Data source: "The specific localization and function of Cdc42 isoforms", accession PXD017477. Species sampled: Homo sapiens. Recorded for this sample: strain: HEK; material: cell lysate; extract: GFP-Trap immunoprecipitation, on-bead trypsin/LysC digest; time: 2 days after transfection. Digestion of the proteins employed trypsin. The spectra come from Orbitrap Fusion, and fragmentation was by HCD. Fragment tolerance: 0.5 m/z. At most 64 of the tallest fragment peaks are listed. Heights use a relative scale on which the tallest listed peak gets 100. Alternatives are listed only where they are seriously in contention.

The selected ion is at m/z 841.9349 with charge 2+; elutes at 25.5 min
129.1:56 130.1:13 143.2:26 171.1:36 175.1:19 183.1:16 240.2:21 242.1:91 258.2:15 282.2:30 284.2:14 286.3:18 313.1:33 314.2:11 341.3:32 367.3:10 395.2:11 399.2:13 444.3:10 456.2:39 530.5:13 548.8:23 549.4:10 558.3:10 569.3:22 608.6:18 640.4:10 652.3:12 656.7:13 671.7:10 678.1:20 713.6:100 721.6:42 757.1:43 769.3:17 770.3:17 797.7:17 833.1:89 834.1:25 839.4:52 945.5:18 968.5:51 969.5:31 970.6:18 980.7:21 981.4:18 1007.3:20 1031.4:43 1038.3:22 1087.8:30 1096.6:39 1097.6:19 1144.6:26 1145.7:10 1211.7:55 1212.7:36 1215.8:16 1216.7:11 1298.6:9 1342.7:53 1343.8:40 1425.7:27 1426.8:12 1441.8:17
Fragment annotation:
175.1,y1 +R
399.2,y3 +HS
456.2,y4 +G
569.3,y5 +L
839.4,y8 +GNV
968.5,y9 +E
1096.6,y10 +K
1211.7,y11 +D
1342.7,y12 +M
671.7,y12²⁺
1441.8,y13 +V
721.6,y13²⁺
757.1,y14²⁺ +A
171.1,b2 +GI
242.1,b3 +A
341.3,b4 +V
143.2,a2
444.3,a5
548.8,y10²⁺ or b11-H2O²⁺
833.1,precursor-H2O²⁺
969.5,y9 isotope
1097.6,y10 isotope
1212.7,y11 isotope
1343.8,y12 isotope
Top hit: GIAVMDKEGNVLGHSR (firm, 99%)
Modified residues: none
Molecular formula: C70H119N23O23S
Calculated monoisotopic mass: 1681.8570 Da
Matched intensity: 52%
Cleavages seen: 11 of 15
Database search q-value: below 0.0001
From protein: Sideroflexin-4 (SFXN4, Q6P4A7)
Residues: 224-239
Organism: Homo sapiens
Observed mass: 1681.855 Da
Stretches of unproven order: G1-I2, G9-V11, H14-S15